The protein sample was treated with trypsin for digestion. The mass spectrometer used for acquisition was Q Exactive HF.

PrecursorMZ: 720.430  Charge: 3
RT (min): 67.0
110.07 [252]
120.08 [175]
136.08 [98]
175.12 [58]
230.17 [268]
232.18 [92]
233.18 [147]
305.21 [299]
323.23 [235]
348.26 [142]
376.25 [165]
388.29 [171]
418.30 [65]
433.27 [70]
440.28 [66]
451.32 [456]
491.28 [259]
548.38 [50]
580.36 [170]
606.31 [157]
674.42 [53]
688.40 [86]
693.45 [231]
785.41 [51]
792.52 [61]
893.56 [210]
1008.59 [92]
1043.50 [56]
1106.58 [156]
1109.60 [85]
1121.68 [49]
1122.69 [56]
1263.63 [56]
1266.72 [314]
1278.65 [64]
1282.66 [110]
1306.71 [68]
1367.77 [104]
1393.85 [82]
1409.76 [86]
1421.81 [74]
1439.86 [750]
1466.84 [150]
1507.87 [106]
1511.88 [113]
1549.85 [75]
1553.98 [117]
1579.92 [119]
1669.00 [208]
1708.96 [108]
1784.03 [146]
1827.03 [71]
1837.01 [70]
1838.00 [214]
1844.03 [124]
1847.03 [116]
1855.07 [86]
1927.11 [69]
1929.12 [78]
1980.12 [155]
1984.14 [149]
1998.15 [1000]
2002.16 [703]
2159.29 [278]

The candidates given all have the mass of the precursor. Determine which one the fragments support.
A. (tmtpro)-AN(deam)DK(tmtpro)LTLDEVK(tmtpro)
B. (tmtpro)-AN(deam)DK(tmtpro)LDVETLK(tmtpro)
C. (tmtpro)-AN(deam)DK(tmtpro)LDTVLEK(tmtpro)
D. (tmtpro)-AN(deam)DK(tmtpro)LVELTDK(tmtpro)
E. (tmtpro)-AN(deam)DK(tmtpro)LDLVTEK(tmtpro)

Pick C, (tmtpro)-AN(deam)DK(tmtpro)LDTVLEK(tmtpro). b and y ions matched: 10 for A, 12 for B, 18 for C, 10 for D and 14 for E.

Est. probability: 99%
Ion assignments: whole tag (305.21), a1 (348.26), b1 (376.25), y1 (451.32), b2 (491.28), y2 (580.36), b3 (606.31), y3 (693.45), y4 (792.52), y5 (893.56), y6 (1008.59), y7 (1121.68), b6 (1266.72), b7 (1367.77), b8 (1466.84), y8 (1553.98), b9 (1579.92), y9 (1669.00), b10 (1708.96), y10 (1784.03), p (2159.29)